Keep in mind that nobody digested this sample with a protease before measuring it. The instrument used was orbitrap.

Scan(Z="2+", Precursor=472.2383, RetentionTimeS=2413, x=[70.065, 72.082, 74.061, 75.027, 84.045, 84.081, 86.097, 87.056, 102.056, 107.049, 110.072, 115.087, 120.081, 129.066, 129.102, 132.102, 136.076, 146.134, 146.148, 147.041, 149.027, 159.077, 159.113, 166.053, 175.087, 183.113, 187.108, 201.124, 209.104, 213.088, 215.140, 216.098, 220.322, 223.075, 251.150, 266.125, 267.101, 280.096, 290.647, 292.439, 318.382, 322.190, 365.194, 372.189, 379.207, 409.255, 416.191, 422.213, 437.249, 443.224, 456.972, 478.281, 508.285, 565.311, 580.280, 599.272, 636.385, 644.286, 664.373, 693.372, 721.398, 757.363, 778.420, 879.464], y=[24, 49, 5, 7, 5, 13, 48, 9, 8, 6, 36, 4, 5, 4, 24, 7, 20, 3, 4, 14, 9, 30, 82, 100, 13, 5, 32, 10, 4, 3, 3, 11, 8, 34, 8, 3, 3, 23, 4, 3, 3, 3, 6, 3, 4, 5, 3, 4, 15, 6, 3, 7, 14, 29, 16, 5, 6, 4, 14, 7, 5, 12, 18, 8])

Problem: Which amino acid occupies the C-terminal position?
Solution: Methionine, i.e. M.

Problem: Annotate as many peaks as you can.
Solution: 166.053 y1 +M[+15.9949] | 223.075 y2 +G | 280.096 y3 +G | 644.286 y7 | 757.363 y8 +L | 187.108 b2 +VS | 565.311 b6 | 664.373 b7 +V | 721.398 b8 +G | 778.420 b9 +G | 102.056 y1-CH4SO | 159.077 y2-CH4SO | 216.098 y3-CH4SO | 580.280 y7-CH4SO | 693.372 y8-CH4SO | 159.113 a2 | 636.385 a7 | 129.066 int(GA) | 183.113 int(SL-H2O) | 201.124 int(SL) | 209.104 int(AH) | 266.125 int(GAH) | 365.194 int(GAHV) | 379.207 int(LGAH) | 72.082 imm(V) | 86.097 imm(L/I) | 110.072 imm(H)

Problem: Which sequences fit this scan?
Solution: VSLGAHVGGM[+15.9949] (0.99)